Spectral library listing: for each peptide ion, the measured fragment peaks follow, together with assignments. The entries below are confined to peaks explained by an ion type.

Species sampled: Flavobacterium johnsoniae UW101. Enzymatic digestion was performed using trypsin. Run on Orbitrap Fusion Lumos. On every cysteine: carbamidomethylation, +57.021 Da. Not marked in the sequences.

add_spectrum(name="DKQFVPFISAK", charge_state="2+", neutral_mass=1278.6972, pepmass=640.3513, peaks=[(120.08,129,"F immonium"),(129.10,950,"y1-H2O"),(130.09,97,"y1-NH3"),(147.11,268,"y1"),(218.15,158,"y2"),(226.12,678,"b2-H2O"),(227.10,69,"b2-NH3"),(244.13,328,"b2"),(305.18,455,"y3"),(344.20,56,"int FVP"),(354.17,241,"b3-H2O"),(355.16,72,"b3-NH3"),(358.21,197,"int PFI"),(372.19,249,"b3"),(375.20,162,"int QFV"),(418.26,238,"y4"),(445.24,125,"int PFIS"),(491.26,53,"a4"),(502.23,57,"b4-NH3"),(509.79,41,"y9-H2O²⁺"),(516.28,59,"int PFISA"),(519.25,50,"b4"),(565.33,126,"y5"),(590.33,45,"a5"),(618.32,65,"b5"),(644.37,96,"y6-H2O"),(662.38,999,"y6"),(761.45,255,"y7"),(862.44,63,"b7"),(908.52,262,"y8"),(1019.55,154,"y9-NH3"),(1036.57,63,"y9")])
Conf.: secure, 99%

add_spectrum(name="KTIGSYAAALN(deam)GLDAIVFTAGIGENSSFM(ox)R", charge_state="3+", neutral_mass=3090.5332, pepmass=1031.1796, peaks=[(175.12,113,"y1"),(201.12,72,"int LN(deam)-CO"),(219.15,57,"int VF-CO"),(229.12,164,"int LN(deam)"),(230.11,57,"int TAG"),(247.14,53,"int VF"),(286.14,93,"int LN(deam)G"),(300.15,91,"int ALN(deam)"),(357.18,61,"int ALN(deam)G"),(379.16,49,"int GSYA"),(401.16,309,"int N(deam)GLD"),(405.22,71,"y3-CH4SO"),(469.22,71,"y3"),(472.20,131,"y8²⁺"),(487.28,59,"b5"),(556.25,78,"y4"),(579.28,79,"y5-CH4SO"),(643.28,73,"y5"),(650.35,77,"b6"),(679.85,68,"b14-H2O²⁺"),(688.85,320,"b14²⁺"),(693.33,257,"y6-CH4SO"),(703.37,54,"b7-H2O"),(721.38,137,"b7"),(724.37,134,"b15²⁺"),(757.32,129,"y6"),(774.41,92,"b8-H2O"),(792.42,214,"b8"),(822.37,173,"y7-CH4SO"),(845.44,67,"b9-H2O"),(863.46,407,"b9"),(879.39,999,"y8-CH4SO"),(886.37,123,"y7"),(943.39,627,"y8"),(976.54,571,"b10"),(992.48,210,"y19-NH3²⁺"),(1049.49,898,"y20-H2O²⁺"),(1056.47,133,"y9"),(1091.56,120,"b11"),(1113.49,507,"y10"),(1120.53,394,"y11-CH4SO"),(1148.58,121,"b12"),(1184.53,188,"y11"),(1221.58,382,"y12-CH4SO"),(1285.57,180,"y12"),(1368.64,390,"y13-CH4SO"),(1376.69,118,"b14"),(1429.72,56,"b15-H2O"),(1432.64,166,"y13"),(1447.73,359,"b15"),(1467.71,225,"y14-CH4SO"),(1531.71,91,"y14"),(1542.79,58,"b16-H2O"),(1560.81,164,"b16"),(1659.88,85,"b17")])
Conf.: secure, 98%